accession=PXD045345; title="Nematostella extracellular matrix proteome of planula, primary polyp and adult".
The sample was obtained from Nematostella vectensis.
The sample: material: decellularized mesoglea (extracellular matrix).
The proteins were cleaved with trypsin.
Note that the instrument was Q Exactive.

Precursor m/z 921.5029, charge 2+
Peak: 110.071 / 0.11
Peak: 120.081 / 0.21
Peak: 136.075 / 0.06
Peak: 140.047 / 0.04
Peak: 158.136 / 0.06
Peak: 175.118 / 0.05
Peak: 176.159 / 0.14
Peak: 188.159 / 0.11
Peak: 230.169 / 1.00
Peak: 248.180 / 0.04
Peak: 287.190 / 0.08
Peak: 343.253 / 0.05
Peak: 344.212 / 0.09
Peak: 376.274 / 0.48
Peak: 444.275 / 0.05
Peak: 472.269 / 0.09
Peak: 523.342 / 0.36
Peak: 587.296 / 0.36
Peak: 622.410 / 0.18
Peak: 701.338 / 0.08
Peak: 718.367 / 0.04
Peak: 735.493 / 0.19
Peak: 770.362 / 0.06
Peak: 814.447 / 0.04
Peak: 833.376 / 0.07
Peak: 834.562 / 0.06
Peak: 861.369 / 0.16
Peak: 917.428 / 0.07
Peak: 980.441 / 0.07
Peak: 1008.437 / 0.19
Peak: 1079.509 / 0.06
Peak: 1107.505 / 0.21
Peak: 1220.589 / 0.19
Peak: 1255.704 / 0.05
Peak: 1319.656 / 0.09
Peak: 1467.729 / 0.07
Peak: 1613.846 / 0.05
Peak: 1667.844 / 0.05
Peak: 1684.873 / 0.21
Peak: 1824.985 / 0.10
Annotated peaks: y1 +K(+229.16) (376.27), y2 +F (523.34), y3 +V (622.41), y4 +L (735.49), y5 +V (834.56), y8 +NC(+57.02)F (1255.70), b1 +(+229.16)-G (287.19), b2 +G (344.21), b3 +Q (472.27), b4 +D (587.30), b5 +N (701.34), b6 +C(+57.02) (861.37), b7 +F (1008.44), b8 +V (1107.51), b9 +L (1220.59), b10 +V (1319.66), a3 (444.28), a6 (833.38), a7 (980.44), a8 (1079.51), imm(F) (120.08), intact tag (230.17)
Best candidate: (+229.16)-GGQDNC(+57.02)FVLVFK(+229.16) 0.99
Theoretical neutral mass: 1840.9911 Da
Cleavages seen: 11 of 11
Taxon: Nematostella vectensis
Measured neutral mass: 1840.991 Da
Residues whose order the peaks leave open: none